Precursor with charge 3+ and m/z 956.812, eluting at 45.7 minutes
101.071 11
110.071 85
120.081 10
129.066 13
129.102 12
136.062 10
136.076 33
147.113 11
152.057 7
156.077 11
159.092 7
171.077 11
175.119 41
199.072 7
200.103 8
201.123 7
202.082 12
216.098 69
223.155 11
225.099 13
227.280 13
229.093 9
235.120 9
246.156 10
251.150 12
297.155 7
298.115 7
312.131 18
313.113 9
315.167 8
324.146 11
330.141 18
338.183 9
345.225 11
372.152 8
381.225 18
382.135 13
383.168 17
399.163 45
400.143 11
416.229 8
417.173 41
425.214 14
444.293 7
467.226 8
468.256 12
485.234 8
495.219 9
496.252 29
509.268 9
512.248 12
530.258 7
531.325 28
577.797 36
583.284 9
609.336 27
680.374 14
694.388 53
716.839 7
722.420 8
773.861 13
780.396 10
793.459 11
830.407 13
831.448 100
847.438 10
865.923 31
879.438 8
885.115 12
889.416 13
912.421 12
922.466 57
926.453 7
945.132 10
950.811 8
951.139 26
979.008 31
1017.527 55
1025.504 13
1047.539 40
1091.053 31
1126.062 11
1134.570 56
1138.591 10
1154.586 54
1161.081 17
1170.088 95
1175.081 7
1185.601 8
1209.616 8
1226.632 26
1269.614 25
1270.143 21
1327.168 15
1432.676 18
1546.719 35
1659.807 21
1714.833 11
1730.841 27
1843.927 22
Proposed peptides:
#1 TNNSIASSHILALNYDHWHYSVVAR [0.99]
Modifications: none | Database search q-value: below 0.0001 | Measured neutral mass: 2867.414 Da | Residues the ladder does not order: T1-N2
Fragment ions:
* 175.119 = y1+
* 246.156 = y2+
* 345.225 = y3+
* 444.293 = y4+
* 531.325 = y5+
* 694.388 = y6+
* 831.448 = y7+
* 416.229 = y7++
* 1017.527 = y8+
* 509.268 = y8++
* 1154.586 = y9+
* 577.797 = y9++
* 1269.614 = y10+
* 1432.676 = y11+
* 716.839 = y11++
* 1546.719 = y12+
* 773.861 = y12++
* 1659.807 = y13+
* 830.407 = y13++
* 1730.841 = y14+
* 865.923 = y14++
* 1843.927 = y15+
* 922.466 = y15++
* 979.008 = y16++
* 1047.539 = y17++
* 1091.053 = y18++
* 1134.570 = y19++
* 1170.088 = y20++
* 1226.632 = y21++
* 1270.143 = y22++
* 1327.168 = y23++
* 885.115 = y23+++
* 216.098 = b2+
* 330.141 = b3+
* 417.173 = b4+
* 530.258 = b5+
* 912.421 = b9+
* 1025.504 = b10+
* 1138.591 = b11+
* 1209.616 = b12+
* 1714.833 = b16+
* 926.453 = b17++
* 1126.062 = y19-NH3++
* 1161.081 = y20-H2O++
* 199.072 = b2-NH3+
* 312.131 = b3-H2O+
* 313.113 = b3-NH3+
* 399.163 = b4-H2O+
* 400.143 = b4-NH3+
* 512.248 = b5-H2O+
* 583.284 = b6-H2O+
* 950.811 = precursor-H2O+++
* 951.139 = precursor-NH3+++
* 201.123 = SI internal
* 202.082 = NS internal
* 223.155 = HI-CO internal
* 225.099 = SH internal
* 229.093 = NN internal
* 251.150 = HI internal
* 297.155 = NSI-H2O internal
* 315.167 = NSI internal
* 324.146 = HW internal
* 338.183 = SHI internal
* 383.168 = ASSH internal
* 425.214 = SSHI internal
* 110.071 = immonium H
* 136.076 = immonium Y
* 159.092 = immonium W

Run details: Cleavage enzyme: trypsin. Fragment ions were generated by HCD.